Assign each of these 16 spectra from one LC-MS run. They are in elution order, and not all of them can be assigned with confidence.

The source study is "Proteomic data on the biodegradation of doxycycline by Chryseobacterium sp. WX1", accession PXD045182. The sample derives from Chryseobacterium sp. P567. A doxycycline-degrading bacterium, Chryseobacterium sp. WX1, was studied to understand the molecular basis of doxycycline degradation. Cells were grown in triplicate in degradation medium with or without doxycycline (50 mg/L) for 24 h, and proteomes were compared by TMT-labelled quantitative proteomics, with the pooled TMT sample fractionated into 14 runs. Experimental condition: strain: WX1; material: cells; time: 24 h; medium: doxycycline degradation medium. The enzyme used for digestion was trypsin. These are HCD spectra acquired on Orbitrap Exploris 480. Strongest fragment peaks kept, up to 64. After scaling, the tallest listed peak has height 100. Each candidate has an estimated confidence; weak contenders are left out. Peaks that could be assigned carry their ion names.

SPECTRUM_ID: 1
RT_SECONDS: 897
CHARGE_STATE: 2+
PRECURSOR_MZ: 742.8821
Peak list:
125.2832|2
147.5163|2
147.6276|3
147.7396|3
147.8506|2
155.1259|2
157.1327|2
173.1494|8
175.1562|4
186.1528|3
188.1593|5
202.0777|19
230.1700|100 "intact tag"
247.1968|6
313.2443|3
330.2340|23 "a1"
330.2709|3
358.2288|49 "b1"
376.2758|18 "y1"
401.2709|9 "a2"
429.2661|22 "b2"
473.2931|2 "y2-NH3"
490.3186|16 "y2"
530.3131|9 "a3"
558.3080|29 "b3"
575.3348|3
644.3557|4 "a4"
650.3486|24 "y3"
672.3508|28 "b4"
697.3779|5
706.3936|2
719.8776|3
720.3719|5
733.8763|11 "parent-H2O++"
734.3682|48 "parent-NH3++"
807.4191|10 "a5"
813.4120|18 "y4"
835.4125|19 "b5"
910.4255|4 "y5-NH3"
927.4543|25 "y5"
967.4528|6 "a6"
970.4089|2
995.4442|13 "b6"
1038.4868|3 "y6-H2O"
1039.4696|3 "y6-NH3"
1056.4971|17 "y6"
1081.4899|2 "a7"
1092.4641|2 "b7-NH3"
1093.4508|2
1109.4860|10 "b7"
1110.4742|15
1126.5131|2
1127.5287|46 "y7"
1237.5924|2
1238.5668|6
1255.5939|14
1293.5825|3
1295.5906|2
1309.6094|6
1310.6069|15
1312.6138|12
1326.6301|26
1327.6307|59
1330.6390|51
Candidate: (+229.16)-QAENYC(+57.02)NK(+229.16)
Reliability: secure, 99%
Next best: nothing close
Modifications: a TMT 6/10/11-plex tag on the N-terminus, carbamidomethylation on C6 and a TMT 6/10/11-plex tag on K8 | Formula: C57[13C]8H103N15[15N]2O20S | Monoisotopic mass: 1483.7495 Da | Explained intensity: 66%

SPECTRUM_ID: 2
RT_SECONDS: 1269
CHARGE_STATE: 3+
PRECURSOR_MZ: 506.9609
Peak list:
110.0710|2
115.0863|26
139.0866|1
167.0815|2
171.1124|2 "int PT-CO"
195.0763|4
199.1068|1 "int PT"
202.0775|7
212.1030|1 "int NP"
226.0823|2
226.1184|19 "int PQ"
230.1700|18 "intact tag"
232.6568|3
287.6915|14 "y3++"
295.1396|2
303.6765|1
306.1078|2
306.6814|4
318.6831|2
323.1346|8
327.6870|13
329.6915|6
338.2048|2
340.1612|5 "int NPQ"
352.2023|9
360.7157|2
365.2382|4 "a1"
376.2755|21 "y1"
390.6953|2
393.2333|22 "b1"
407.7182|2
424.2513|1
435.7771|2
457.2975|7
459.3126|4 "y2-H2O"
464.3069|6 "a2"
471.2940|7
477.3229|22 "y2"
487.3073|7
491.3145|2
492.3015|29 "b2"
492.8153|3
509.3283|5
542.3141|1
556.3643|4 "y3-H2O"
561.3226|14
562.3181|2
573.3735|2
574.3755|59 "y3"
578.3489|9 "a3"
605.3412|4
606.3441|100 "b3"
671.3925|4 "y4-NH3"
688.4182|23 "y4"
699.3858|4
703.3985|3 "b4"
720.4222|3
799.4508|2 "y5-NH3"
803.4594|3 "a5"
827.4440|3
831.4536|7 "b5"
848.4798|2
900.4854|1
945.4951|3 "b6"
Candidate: (+229.16)-YVNPQNPTK(+229.16)
Reliability: secure, 99%
Next best: nothing close
Modifications: a TMT 6/10/11-plex tag on the N-terminus and a TMT 6/10/11-plex tag on K9 | Formula: C63[13C]8H113N15[15N]2O19 | Monoisotopic mass: 1517.8608 Da | Explained intensity: 69%

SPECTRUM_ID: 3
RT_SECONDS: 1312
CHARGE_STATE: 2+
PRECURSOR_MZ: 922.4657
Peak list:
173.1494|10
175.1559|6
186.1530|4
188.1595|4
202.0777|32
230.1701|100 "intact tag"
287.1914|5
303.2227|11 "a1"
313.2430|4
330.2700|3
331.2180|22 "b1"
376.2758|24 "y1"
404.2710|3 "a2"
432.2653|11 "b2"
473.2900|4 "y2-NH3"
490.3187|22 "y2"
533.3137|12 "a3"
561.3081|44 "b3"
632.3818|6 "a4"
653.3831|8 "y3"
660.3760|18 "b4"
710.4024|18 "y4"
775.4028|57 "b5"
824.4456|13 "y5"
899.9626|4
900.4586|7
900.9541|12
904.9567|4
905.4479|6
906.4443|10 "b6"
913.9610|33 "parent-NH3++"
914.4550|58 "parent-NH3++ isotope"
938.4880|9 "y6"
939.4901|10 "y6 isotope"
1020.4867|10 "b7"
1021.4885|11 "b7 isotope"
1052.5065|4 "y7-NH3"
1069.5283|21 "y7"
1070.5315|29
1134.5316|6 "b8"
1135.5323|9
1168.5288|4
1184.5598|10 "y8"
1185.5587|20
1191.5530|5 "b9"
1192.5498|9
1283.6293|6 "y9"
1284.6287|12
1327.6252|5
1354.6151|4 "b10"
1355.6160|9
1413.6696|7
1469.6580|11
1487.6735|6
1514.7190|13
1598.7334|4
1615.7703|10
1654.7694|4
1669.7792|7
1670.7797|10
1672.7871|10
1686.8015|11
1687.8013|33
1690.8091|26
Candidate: (+229.16)-TTEVDMNNGYNK(+229.16)
Reliability: secure, 99%
Next best: nothing close
Modifications: a TMT 6/10/11-plex tag on the N-terminus and a TMT 6/10/11-plex tag on K12 | Formula: C72[13C]8H128N18[15N]2O27S | Monoisotopic mass: 1842.9188 Da | Explained intensity: 62%

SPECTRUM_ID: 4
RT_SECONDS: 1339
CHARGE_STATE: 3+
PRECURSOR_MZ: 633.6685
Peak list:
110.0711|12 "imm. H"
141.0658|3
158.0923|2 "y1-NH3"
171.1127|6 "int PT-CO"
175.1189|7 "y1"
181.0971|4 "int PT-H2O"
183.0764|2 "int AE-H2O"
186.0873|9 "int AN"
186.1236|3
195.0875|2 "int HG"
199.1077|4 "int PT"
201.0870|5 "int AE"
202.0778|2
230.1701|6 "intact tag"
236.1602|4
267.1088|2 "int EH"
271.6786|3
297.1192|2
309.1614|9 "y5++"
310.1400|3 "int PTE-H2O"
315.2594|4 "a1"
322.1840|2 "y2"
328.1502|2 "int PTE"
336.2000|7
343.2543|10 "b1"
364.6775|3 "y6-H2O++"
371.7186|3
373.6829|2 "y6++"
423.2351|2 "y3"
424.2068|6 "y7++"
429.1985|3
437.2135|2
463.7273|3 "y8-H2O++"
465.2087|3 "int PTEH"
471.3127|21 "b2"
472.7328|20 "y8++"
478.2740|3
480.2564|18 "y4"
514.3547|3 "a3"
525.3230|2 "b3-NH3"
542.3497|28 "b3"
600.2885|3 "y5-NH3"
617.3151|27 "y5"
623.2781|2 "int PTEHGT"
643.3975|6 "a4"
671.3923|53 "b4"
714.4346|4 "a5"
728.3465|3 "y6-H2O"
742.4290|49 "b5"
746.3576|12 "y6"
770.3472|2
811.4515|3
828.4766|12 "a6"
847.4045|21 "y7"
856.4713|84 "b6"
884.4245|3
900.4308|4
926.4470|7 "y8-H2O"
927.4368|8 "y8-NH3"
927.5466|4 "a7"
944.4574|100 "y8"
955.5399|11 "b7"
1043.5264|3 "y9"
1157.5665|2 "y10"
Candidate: (+229.16)-IQAEANVPTEHGTFR
Reliability: secure, 99%
Next best: nothing close
Modifications: a TMT 6/10/11-plex tag on the N-terminus | Formula: C80[13C]4H132N23[15N]O26 | Monoisotopic mass: 1897.9849 Da | Explained intensity: 93%

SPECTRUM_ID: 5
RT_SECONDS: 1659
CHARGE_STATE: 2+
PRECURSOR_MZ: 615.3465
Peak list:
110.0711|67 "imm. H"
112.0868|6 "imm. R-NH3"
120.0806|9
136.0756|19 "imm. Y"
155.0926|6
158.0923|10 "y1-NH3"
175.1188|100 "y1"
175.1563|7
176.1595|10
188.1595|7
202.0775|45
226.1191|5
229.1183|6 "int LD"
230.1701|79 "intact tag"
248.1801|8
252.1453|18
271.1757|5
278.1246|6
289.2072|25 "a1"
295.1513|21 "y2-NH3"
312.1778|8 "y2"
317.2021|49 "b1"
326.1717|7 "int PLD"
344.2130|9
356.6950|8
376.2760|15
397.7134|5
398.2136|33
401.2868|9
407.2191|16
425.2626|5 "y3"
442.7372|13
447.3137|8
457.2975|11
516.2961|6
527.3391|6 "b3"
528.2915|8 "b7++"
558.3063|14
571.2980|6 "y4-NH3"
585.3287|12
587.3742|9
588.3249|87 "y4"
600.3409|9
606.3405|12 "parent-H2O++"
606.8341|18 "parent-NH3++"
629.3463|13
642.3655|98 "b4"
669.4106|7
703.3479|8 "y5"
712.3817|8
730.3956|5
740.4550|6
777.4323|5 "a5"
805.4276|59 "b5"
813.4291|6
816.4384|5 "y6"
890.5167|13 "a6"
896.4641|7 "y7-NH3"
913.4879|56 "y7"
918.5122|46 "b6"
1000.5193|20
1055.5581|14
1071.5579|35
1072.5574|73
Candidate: (+229.16)-SPLDYIHR
Reliability: secure, 99%
Next best: nothing close
Modifications: a TMT 6/10/11-plex tag on the N-terminus | Formula: C53[13C]4H89N14[15N]O15 | Monoisotopic mass: 1228.6767 Da | Explained intensity: 63%

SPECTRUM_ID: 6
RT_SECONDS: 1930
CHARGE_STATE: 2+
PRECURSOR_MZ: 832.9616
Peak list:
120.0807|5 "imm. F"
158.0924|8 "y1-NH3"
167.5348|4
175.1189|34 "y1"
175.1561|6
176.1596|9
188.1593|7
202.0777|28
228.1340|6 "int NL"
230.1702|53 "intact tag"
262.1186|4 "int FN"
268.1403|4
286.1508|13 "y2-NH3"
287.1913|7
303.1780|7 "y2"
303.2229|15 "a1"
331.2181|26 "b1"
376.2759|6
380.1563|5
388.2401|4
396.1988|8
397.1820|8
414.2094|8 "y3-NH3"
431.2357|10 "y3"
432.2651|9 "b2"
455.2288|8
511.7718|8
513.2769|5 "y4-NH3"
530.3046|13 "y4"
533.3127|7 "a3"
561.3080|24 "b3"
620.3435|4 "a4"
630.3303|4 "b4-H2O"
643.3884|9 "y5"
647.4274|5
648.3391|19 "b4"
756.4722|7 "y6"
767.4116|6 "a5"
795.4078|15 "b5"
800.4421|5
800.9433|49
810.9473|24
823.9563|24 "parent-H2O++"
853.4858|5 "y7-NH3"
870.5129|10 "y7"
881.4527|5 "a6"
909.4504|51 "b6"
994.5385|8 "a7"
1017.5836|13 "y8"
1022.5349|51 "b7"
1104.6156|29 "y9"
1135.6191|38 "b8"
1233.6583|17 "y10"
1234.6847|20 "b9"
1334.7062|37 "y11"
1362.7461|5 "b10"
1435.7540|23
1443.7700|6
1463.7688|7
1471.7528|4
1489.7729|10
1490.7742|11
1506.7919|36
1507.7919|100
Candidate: (+229.16)-TTESFNLIVQQR
Reliability: secure, 99%
Next best: nothing close
Modifications: a TMT 6/10/11-plex tag on the N-terminus | Formula: C70[13C]4H122N19[15N]O23 | Monoisotopic mass: 1663.9096 Da | Explained intensity: 61%

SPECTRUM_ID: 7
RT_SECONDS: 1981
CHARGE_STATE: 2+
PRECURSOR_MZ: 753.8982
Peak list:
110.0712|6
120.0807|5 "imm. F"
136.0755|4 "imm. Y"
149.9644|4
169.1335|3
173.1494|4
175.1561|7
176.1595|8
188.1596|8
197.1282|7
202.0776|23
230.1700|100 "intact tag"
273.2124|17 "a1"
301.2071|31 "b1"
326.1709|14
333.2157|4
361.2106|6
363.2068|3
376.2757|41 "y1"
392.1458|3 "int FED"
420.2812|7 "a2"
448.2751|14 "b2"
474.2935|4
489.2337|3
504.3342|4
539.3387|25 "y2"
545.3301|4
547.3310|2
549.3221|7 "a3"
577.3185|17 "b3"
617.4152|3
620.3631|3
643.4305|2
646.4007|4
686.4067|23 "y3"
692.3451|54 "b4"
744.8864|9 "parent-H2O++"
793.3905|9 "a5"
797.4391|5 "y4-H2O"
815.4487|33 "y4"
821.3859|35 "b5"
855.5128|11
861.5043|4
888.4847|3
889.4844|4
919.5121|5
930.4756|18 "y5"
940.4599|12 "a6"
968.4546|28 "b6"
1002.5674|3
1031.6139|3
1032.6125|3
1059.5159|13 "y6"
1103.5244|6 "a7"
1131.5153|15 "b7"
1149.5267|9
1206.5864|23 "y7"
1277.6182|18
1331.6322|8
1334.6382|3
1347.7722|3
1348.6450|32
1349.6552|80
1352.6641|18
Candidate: (+229.16)-AFEDEFYK(+229.16)
Reliability: secure, 99%
Next best: nothing close
Modifications: a TMT 6/10/11-plex tag on the N-terminus and a TMT 6/10/11-plex tag on K8 | Formula: C66[13C]8H105N11[15N]2O20 | Monoisotopic mass: 1505.7808 Da | Explained intensity: 63%

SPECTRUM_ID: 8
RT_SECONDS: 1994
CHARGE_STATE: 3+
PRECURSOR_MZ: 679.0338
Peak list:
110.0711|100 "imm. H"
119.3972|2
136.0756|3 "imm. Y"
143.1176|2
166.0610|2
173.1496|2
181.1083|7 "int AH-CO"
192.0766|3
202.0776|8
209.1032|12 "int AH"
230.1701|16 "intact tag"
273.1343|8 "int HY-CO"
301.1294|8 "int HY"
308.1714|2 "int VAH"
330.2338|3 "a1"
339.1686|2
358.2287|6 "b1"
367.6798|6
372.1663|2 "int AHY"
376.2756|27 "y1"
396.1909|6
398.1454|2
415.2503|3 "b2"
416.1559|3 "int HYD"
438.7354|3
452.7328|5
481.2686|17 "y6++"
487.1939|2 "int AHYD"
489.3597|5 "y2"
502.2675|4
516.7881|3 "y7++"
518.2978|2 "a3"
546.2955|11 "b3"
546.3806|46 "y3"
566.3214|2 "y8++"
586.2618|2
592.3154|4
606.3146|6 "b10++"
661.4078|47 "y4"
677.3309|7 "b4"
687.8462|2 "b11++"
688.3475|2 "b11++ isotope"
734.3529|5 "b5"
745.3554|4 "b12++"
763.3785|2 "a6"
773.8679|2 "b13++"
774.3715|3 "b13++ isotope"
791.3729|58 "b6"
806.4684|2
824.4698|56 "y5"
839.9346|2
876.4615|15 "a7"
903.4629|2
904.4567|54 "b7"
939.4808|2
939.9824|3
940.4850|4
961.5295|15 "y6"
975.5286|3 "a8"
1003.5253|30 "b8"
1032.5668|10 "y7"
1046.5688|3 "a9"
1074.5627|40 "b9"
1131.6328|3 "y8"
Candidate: (+229.16)-QGMMGGIVAHYDGIK(+229.16)
Reliability: secure, 99%
Next best: nothing close
Modifications: a TMT 6/10/11-plex tag on the N-terminus and a TMT 6/10/11-plex tag on K15 | Formula: C84[13C]8H149N21[15N]2O24S2 | Monoisotopic mass: 2034.0796 Da | Explained intensity: 91%

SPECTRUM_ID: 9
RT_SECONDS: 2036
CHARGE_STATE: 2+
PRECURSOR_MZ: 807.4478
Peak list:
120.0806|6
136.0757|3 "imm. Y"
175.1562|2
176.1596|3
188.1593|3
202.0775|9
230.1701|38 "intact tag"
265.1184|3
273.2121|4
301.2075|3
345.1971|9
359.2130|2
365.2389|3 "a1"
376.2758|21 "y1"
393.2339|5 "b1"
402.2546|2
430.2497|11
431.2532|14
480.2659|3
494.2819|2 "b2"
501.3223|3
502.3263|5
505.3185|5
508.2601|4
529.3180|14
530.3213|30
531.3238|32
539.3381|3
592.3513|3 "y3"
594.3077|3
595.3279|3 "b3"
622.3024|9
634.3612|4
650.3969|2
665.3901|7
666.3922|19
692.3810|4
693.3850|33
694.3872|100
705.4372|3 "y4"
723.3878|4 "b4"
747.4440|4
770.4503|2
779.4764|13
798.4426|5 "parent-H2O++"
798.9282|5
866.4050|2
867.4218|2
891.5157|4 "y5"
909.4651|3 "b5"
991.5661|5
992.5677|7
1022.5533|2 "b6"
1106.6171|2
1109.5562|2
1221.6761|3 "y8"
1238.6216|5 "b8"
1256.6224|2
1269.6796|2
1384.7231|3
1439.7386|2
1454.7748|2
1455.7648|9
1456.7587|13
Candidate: (+229.16)-YTTQWLTDK(+229.16)
Reliability: probable, 90%
Next best: nothing close
Modifications: a TMT 6/10/11-plex tag on the N-terminus and a TMT 6/10/11-plex tag on K9 | Formula: C69[13C]8H118N14[15N]2O21 | Monoisotopic mass: 1612.8867 Da | Explained intensity: 20%

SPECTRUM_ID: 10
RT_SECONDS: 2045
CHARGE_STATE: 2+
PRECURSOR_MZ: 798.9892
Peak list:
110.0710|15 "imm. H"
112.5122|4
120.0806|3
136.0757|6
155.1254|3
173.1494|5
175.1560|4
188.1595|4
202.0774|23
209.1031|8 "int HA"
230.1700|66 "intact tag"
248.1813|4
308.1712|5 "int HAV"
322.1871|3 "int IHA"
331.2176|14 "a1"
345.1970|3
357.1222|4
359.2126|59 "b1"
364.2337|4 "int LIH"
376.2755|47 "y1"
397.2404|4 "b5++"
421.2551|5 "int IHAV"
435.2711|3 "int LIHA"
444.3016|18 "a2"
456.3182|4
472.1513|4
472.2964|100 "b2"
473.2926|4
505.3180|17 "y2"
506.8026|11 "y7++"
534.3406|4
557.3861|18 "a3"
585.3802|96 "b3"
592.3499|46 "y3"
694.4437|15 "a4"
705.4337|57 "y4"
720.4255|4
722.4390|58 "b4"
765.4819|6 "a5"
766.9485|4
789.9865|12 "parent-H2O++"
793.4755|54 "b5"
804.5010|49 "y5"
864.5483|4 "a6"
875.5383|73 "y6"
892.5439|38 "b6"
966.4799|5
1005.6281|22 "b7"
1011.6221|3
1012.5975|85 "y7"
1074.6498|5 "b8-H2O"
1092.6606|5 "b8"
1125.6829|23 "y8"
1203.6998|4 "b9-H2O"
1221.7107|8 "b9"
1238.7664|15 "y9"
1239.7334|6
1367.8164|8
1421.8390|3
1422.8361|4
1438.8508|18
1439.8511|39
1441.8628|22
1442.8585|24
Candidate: (+229.16)-ELIHAVLSEK(+229.16)
Reliability: uncertain, 60%
Next best: (+229.16)-EIIHAVLSEK(+229.16), outside chance, 35%
The I/L forms fit the peaks equally well.

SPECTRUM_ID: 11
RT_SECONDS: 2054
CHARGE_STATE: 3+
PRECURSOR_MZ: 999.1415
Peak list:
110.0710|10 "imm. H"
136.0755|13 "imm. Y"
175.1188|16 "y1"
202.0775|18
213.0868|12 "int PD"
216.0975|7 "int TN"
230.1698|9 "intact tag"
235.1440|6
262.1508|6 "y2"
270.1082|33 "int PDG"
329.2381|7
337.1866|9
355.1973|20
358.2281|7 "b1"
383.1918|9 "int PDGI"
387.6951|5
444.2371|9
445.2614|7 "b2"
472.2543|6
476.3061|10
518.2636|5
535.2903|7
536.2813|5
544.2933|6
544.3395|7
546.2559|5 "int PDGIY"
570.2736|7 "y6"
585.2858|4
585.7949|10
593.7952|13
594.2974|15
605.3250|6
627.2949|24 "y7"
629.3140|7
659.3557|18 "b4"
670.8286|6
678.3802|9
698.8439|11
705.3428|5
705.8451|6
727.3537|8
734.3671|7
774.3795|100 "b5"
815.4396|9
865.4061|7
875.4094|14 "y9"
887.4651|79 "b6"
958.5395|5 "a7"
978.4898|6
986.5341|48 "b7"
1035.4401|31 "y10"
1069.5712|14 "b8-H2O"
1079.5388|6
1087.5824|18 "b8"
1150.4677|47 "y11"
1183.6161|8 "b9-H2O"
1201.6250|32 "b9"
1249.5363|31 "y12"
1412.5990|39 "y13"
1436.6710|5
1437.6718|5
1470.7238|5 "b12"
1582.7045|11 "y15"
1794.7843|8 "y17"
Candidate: (+229.16)-QSVDDLVTNPDGIYVDC(+57.02)TFGGGGHSR
Reliability: secure, 99%
Next best: nothing close
Modifications: a TMT 6/10/11-plex tag on the N-terminus and carbamidomethylation on C17 | Formula: C124[13C]4H196N35[15N]O45S | Monoisotopic mass: 2994.3981 Da | Explained intensity: 72%

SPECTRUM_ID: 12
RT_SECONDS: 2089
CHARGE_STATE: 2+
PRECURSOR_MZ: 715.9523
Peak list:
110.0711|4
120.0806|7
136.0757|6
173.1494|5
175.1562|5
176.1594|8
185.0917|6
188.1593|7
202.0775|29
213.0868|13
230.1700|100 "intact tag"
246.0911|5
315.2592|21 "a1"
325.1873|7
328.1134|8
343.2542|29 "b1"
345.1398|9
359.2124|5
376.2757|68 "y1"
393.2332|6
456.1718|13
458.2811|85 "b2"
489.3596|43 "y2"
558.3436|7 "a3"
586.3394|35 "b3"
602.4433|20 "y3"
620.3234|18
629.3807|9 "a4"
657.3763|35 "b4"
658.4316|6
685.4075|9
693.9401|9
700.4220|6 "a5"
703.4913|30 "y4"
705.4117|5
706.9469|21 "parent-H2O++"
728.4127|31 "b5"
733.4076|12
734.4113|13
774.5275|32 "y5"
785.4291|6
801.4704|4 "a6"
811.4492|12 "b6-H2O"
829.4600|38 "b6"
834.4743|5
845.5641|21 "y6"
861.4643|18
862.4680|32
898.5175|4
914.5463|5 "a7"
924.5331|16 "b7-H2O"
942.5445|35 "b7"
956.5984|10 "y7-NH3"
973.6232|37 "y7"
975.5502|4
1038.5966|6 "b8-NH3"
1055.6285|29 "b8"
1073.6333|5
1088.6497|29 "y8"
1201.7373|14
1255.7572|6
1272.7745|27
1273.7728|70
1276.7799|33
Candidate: (+229.16)-LDQAATIIK(+229.16)
Reliability: secure, 99%
Next best: nothing close
Modifications: a TMT 6/10/11-plex tag on the N-terminus and a TMT 6/10/11-plex tag on K9 | Formula: C59[13C]8H117N13[15N]2O18 | Monoisotopic mass: 1429.8910 Da | Explained intensity: 65%

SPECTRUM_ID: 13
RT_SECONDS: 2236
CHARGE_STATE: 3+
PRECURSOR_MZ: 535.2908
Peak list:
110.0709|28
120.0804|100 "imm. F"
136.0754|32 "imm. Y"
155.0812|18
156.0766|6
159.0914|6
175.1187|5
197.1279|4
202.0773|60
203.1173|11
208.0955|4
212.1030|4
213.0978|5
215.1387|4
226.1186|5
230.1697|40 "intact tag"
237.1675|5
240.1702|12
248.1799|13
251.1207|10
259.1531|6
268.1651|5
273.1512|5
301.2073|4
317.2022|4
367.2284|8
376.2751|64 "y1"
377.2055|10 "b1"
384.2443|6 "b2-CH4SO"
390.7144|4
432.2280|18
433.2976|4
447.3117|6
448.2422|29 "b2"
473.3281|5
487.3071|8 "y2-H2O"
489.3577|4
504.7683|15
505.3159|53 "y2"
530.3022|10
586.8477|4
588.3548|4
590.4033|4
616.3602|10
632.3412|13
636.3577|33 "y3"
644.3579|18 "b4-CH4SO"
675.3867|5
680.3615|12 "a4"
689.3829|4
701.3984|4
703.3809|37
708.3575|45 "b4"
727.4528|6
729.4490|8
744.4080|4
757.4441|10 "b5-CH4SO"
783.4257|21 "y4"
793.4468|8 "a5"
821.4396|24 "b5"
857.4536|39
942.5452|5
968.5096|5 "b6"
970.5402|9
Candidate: (+229.16)-M(+15.99)APYIFMEK(+229.16)
Reliability: secure, 99%
Next best: nothing close
Modifications: a TMT 6/10/11-plex tag on the N-terminus, oxidation on M1 and a TMT 6/10/11-plex tag on K9 | Formula: C69[13C]8H120N12[15N]2O18S2 | Monoisotopic mass: 1602.8556 Da | Explained intensity: 53%

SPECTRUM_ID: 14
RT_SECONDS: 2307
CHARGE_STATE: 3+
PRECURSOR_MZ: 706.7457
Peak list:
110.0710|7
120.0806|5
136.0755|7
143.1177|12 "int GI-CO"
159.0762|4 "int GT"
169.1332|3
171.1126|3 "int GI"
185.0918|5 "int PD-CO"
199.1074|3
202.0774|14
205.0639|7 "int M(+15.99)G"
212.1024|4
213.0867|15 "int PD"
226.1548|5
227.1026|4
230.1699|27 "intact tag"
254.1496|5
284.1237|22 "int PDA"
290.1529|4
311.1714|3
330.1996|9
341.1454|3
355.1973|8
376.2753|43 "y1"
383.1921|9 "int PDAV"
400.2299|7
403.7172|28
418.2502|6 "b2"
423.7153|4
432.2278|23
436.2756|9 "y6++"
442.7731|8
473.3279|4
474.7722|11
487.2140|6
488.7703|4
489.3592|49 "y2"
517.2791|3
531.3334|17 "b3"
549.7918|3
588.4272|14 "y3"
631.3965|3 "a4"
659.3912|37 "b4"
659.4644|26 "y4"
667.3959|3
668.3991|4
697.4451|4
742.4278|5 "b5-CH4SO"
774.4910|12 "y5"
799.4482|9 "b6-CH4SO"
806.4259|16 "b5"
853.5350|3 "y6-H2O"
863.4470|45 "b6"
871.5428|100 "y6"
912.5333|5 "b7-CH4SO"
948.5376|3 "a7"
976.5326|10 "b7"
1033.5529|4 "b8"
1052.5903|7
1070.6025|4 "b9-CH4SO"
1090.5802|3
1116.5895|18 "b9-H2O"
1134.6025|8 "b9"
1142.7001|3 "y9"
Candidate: (+229.16)-STLQM(+15.99)GIGTIPDAVLK(+229.16)
Reliability: secure, 99%
Next best: nothing close
Modifications: a TMT 6/10/11-plex tag on the N-terminus, oxidation on M5 and a TMT 6/10/11-plex tag on K16 | Formula: C88[13C]8H166N20[15N]2O28S | Monoisotopic mass: 2117.2172 Da | Explained intensity: 73%

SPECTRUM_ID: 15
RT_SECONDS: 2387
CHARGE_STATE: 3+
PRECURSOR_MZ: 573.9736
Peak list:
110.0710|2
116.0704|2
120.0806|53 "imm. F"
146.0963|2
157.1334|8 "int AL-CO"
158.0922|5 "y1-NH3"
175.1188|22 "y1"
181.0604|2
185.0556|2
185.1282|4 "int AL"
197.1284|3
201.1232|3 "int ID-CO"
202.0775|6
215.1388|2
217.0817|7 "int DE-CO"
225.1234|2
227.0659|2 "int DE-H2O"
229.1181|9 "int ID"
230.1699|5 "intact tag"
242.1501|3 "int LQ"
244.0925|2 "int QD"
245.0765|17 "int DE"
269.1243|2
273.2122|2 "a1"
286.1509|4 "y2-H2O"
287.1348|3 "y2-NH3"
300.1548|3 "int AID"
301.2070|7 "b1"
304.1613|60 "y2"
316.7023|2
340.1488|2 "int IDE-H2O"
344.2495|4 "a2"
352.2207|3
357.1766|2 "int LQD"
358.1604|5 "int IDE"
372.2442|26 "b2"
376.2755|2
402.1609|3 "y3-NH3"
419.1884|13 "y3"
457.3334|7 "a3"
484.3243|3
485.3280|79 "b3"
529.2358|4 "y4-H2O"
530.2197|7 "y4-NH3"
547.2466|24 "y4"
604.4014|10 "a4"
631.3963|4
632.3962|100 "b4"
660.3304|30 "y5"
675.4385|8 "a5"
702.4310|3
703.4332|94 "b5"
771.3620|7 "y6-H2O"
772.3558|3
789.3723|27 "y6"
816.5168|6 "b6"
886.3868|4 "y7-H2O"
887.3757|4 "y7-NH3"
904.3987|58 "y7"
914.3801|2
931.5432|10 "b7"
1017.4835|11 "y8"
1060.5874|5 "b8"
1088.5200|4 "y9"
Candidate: (+229.16)-AALFAIDELQDER
Reliability: probable, 90%
Next best: (+229.16)-AALFAIDEIQDER, outside chance, 10%
The I/L forms fit the peaks equally well.
Modifications: a TMT 6/10/11-plex tag on the N-terminus | Formula: C73[13C]4H123N18[15N]O25 | Monoisotopic mass: 1718.9042 Da | Explained intensity: 95%

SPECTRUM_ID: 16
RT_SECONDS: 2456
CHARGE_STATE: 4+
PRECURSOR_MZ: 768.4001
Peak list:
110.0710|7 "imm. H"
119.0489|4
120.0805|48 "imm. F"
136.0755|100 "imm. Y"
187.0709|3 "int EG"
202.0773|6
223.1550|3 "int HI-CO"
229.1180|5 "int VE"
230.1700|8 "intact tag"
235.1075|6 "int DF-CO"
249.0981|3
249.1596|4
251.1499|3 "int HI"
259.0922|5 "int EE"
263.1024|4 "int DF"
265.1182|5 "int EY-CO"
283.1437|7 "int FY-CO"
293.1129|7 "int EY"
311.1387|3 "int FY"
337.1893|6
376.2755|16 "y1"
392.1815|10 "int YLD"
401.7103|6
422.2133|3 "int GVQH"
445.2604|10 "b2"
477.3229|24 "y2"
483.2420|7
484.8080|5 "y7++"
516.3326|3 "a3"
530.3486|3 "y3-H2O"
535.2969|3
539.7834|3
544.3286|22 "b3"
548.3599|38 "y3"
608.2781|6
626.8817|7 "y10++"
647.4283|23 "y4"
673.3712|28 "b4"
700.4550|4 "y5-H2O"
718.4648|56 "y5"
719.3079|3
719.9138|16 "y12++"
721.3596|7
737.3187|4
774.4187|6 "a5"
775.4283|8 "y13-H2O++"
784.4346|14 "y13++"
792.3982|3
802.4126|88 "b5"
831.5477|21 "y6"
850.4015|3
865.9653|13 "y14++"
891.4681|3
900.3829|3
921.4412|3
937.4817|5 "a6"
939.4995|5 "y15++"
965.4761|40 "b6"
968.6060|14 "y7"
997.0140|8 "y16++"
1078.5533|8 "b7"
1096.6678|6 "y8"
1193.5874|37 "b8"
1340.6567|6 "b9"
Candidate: (+229.16)-SQVEEYLDFYEGEGVQHIAVATK(+229.16)
Reliability: secure, 99%
Next best: nothing close
Modifications: a TMT 6/10/11-plex tag on the N-terminus and a TMT 6/10/11-plex tag on K23 | Formula: C133[13C]8H214N30[15N]2O44 | Monoisotopic mass: 3069.5701 Da | Explained intensity: 91%